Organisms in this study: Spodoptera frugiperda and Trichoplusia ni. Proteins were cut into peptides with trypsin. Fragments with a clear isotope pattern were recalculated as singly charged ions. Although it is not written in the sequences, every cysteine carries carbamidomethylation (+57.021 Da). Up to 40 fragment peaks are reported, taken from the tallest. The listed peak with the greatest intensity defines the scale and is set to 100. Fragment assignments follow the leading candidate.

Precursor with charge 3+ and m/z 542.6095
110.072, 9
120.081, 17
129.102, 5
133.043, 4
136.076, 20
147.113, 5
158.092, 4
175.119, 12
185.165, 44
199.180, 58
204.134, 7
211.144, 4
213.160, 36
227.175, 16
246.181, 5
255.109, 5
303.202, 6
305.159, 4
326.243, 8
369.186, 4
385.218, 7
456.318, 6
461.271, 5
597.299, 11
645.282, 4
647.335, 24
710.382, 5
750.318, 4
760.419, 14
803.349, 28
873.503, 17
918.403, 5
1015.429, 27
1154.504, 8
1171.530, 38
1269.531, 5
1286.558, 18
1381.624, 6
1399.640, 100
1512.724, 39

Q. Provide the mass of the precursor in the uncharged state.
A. M = (m/z − 1.00728) × 3 = 1624.807 Da.

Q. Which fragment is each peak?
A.
- 175.119: y1 +R
- 645.282: y4 +YCF
- 803.349: y6 +GT
- 1015.429: y8 +PD
- 1171.530: y9 +R
- 1286.558: y10 +D
- 1399.640: y11 +I
- 1512.724: y12 +L
- 227.175: b2 +LL
- 158.092: y1-NH3
- 305.159: y2-NH3
- 1154.504: y9-NH3
- 1269.531: y10-NH3
- 1381.624: y11-H2O
- 199.180: a2
- 369.186: int. DRP
- 385.218: int. IDR
- 120.081: imm F
- 133.043: imm C(cam)
- 136.076: imm Y

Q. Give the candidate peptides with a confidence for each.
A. LLIDRPDGTYCFR
Certainty: secure

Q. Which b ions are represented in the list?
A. b2.

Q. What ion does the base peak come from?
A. m/z 1399.640 corresponds to y11, i.e. the last 11 residues (IDRPDGTYCFR), charge 1+.

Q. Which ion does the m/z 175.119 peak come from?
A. It is y1 at m/z 175.119: the last residue (R), charge 1+.